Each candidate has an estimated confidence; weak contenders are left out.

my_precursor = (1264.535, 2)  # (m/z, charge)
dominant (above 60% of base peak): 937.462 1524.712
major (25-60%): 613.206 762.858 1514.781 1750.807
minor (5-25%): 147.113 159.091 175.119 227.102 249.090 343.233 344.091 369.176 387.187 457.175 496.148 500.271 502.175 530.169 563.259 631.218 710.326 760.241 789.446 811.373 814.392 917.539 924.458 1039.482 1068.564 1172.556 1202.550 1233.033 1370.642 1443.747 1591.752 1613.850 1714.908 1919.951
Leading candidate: C(pyrocam)EAWTM(ox)PEPGPAYDLTFC(cam)EVR
Confidence: moderate, 70%
Competing matches: other, very weak, 30%
Observed mass: 2527.055 Da
Annotated peaks: 159.09 imm. W; 175.12 y1; 227.10 int(PE); 249.09 int(TM(ox)); 344.09 b3; 502.18 a4; 530.17 b4; 563.26 y4; 613.21 b5-H2O; 631.22 b5; 710.33 y5; 760.24 b6-H2O; 762.86 y13++; 811.37 y6; 924.46 y7; 1039.48 y8; 1202.55 y9; 1370.64 y11; 1524.71 y13; 1750.81 y15

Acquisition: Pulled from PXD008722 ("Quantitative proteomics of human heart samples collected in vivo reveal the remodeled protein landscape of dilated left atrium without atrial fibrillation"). Species sampled: Homo sapiens. Experimental condition: material: right atrium biopsy; clinical group: mitral valve regurgitation; fraction: 3. Protein cleavage by trypsin. Instrument: Q Exactive (fragmentation by HCD).